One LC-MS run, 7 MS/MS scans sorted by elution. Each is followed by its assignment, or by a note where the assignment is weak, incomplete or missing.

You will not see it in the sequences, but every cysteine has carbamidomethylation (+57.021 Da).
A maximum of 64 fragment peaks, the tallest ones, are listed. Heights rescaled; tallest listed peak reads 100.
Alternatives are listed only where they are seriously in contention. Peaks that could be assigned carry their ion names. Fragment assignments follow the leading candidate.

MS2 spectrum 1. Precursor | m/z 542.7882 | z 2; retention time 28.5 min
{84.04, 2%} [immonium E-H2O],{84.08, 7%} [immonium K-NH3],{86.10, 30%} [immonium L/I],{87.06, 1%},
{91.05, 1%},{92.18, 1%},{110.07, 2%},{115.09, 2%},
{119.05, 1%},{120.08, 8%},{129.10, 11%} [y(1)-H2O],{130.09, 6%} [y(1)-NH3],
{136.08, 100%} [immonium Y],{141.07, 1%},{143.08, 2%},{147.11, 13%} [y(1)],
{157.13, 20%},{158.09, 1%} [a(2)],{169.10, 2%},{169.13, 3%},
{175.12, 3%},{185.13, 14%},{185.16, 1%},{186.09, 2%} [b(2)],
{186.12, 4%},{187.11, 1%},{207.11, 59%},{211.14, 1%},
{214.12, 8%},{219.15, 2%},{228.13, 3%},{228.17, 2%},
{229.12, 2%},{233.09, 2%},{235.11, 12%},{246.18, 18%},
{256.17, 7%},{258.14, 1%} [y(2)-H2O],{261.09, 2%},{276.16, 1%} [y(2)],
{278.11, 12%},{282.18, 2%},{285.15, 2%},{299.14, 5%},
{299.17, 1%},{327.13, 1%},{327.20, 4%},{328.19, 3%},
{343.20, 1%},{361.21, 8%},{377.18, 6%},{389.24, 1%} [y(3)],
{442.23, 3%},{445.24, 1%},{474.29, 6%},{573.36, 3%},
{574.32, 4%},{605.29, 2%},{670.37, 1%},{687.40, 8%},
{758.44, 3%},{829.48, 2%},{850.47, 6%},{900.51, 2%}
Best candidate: QGAYLYIEK (25%); alternatively something else (75%)
Likely interfering peptide: ALAAALGQIEK, charge 2, m/z 542.82; its peaks: b(2) 185.13, b(3) 256.17, b(4) 327.20, y(5) 574.32, y(6) 687.40, y(7) 758.44, y(8) 829.48, y(9) 900.51

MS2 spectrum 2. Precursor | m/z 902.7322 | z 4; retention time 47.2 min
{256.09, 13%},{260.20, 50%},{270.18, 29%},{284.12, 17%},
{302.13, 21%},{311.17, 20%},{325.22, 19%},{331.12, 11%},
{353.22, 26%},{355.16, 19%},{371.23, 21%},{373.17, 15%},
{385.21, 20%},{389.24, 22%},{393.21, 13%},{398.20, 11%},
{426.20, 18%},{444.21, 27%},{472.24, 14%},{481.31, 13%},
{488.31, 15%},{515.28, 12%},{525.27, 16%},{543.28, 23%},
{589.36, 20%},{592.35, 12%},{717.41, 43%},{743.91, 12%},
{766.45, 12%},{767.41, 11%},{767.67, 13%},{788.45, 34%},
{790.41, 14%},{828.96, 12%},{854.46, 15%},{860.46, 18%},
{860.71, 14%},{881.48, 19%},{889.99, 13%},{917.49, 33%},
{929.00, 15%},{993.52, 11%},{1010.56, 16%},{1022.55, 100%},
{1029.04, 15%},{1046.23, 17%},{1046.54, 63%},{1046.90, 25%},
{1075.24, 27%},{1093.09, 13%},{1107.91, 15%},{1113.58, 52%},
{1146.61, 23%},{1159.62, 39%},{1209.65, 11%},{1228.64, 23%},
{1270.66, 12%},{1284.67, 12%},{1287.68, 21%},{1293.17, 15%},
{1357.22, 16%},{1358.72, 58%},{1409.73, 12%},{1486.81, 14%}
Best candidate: no reliable match

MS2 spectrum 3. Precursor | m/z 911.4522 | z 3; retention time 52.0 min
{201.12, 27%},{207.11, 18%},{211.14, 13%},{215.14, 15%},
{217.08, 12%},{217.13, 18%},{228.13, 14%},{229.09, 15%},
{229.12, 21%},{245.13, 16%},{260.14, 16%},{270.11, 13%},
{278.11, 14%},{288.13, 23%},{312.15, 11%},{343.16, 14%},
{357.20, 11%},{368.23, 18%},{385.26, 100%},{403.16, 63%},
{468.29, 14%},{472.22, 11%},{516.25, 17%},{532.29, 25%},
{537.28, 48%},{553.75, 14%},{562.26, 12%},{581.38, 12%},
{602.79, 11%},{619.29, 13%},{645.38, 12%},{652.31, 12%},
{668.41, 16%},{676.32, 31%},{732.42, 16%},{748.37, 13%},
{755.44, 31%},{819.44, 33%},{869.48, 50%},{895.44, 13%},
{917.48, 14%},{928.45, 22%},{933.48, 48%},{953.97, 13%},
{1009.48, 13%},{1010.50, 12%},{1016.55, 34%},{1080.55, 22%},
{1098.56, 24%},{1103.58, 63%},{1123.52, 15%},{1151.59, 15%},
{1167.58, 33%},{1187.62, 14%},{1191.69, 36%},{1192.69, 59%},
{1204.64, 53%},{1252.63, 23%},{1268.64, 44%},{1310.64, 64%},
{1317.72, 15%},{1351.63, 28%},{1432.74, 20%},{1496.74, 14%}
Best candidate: DAKTLKANNSALDCSGIELNEAIER (25%); alternatively NNDKYDMFSSQLVTPSVGQYIGIR (5%); alternatively something else (70%)
The evidence is split between these peptides.

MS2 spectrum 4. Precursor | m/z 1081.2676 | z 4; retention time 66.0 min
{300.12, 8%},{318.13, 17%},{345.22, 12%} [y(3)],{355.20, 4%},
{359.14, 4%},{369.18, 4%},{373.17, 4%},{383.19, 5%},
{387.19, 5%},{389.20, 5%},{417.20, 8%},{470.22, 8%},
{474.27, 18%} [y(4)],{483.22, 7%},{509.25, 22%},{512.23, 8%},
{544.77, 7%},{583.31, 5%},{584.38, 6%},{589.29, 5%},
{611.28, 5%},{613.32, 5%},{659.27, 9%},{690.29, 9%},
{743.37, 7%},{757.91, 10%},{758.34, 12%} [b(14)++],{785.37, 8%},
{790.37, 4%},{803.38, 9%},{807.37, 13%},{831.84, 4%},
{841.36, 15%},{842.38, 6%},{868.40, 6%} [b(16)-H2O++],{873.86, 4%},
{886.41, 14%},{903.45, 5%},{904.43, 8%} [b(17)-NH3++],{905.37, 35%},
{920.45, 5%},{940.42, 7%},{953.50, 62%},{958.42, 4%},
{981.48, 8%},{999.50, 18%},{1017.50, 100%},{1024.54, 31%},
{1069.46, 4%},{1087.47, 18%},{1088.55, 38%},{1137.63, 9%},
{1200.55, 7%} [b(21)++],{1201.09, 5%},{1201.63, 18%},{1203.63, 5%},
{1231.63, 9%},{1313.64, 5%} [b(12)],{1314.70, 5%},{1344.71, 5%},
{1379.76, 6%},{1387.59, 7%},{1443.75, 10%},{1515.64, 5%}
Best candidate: LIDTNGNKECPAAMTHAEFLWDHNQDPMAVEKLAEGIR (60%); alternatively something else (40%)

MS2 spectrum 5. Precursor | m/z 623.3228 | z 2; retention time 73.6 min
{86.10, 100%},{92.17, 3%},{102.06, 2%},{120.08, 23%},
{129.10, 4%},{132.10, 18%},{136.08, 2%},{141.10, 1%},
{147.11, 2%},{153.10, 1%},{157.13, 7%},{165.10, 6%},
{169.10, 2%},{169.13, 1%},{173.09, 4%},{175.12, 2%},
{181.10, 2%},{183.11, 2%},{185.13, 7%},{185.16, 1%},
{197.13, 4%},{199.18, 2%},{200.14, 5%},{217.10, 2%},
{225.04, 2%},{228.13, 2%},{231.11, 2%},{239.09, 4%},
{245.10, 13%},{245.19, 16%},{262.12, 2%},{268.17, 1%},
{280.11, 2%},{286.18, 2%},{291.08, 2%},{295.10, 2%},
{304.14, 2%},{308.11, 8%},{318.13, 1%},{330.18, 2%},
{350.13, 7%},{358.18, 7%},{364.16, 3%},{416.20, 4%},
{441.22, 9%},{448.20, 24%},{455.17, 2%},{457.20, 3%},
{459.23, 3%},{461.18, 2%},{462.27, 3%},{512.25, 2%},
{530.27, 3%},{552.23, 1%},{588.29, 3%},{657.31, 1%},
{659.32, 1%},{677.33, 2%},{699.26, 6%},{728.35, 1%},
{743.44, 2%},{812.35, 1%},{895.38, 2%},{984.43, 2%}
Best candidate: no confident match

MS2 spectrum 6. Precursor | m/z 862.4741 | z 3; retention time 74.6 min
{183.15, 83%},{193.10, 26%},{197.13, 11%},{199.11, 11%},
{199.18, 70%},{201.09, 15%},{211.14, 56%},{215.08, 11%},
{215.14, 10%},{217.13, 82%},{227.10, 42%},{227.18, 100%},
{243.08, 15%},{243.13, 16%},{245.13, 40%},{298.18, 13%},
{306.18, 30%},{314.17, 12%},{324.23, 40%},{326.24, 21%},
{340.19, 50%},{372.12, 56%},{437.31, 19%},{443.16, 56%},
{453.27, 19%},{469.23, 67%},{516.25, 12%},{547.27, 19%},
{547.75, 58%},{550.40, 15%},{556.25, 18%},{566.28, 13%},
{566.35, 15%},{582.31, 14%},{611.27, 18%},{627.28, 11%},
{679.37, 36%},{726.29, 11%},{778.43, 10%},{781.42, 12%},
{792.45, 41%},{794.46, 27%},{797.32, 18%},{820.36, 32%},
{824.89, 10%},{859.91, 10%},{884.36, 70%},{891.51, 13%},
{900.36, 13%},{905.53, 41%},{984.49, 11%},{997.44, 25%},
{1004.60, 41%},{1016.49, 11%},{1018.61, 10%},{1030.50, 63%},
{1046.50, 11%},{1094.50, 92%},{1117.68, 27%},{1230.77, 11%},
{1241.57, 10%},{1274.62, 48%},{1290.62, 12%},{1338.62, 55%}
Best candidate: none found

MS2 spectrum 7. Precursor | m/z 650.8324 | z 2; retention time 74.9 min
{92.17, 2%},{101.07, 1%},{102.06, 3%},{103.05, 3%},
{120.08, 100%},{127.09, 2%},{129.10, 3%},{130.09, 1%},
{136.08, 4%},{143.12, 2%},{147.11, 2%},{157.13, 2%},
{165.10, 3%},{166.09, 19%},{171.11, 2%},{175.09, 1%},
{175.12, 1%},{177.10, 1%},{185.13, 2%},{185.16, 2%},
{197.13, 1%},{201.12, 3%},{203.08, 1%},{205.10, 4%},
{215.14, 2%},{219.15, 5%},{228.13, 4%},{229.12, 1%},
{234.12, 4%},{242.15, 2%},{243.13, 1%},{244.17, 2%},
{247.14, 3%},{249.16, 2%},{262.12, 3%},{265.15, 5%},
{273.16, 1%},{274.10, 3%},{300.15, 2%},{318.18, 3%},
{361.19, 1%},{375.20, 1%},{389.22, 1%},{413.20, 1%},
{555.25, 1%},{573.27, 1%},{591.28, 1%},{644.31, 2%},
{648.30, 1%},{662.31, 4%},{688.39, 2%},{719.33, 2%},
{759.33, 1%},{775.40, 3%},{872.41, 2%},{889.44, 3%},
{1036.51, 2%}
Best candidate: no reliable match

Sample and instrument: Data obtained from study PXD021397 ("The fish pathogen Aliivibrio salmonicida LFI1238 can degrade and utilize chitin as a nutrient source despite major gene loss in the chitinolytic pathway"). Sample source (organism): Aliivibrio salmonicida LFI1238. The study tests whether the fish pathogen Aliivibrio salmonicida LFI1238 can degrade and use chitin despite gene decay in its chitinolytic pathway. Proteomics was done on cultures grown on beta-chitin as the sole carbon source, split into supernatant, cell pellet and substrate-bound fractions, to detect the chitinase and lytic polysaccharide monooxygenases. Conditions of this sample: strain: LFI1238; medium: minimal medium with 1% beta-chitin as sole carbon source; time: mid-exponential phase. The protease here was trypsin. Acquired on Q Exactive with HCD.